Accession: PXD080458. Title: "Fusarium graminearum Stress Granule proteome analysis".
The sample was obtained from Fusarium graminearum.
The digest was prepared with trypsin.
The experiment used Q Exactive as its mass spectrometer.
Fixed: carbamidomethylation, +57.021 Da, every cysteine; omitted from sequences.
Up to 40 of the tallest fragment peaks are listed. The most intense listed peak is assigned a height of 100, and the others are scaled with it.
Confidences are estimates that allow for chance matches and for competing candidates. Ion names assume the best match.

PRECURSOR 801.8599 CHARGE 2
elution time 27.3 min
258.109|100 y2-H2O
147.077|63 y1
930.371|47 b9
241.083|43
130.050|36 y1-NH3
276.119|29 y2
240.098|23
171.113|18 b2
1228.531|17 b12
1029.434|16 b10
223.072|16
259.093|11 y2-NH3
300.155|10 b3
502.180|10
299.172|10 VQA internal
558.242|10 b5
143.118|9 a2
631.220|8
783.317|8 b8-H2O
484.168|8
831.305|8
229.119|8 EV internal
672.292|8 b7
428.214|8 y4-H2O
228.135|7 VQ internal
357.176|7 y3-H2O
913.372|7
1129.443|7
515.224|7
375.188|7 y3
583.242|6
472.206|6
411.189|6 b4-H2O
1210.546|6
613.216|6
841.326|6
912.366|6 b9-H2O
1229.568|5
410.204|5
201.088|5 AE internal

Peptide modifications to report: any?
Negative.

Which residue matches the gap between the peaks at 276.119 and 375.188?
Here the gap is 99.069, a match for valine (V) with its residue mass of 99.068.

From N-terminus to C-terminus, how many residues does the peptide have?
Length: 15 residues.

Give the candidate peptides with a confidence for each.
VAEEEGGEEVQAVEQ
ID confidence: very strong, 99%